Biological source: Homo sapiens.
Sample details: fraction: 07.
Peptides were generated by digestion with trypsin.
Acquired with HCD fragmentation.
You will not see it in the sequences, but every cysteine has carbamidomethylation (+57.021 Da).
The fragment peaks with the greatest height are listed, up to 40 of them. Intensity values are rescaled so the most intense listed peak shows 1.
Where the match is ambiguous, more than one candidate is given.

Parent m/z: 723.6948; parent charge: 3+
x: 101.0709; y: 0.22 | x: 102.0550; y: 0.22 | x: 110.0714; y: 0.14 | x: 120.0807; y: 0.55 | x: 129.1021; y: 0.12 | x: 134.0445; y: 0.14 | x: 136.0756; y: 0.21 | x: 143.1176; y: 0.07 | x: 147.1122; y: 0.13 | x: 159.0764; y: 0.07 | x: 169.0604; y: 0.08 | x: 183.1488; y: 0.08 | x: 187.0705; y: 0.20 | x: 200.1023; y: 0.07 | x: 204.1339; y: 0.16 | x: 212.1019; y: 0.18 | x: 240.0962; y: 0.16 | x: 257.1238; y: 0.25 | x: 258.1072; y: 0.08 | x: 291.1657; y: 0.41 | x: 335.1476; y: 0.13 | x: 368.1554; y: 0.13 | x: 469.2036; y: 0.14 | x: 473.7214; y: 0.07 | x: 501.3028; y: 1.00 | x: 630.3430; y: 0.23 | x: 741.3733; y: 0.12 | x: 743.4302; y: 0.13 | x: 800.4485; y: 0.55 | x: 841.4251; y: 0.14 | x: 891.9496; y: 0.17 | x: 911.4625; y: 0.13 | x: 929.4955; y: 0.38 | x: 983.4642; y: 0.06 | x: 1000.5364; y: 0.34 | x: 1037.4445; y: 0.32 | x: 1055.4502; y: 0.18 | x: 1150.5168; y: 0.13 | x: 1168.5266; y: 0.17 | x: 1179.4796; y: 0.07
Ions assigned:
147.11,y1
204.13,y2
291.17,y3
501.30,y5
630.34,y6
743.43,y7
800.45,y8
929.50,y9
1000.54,y10
741.37,y14^2+
841.43,y16^2+
891.95,y17^2+
187.07,b2
258.11,b3
1055.45,b10
1168.53,b11
129.10,y1-H2O
169.06,b2-H2O
240.10,b3-H2O
368.16,b4-H2O
469.20,b5-H2O
1037.44,b10-H2O
1150.52,b11-H2O
102.06,a1
159.08,a2
200.10,internal AQ
257.12,internal GAQ
101.07,Q immonium
110.07,H immonium
Candidate: EGAQTSLHCALAEGLEPLSGK at M+1 [probable]
Mods: only the fixed ones; Species: Homo sapiens; Measured neutral mass: 2168.063 Da (M+1 peak)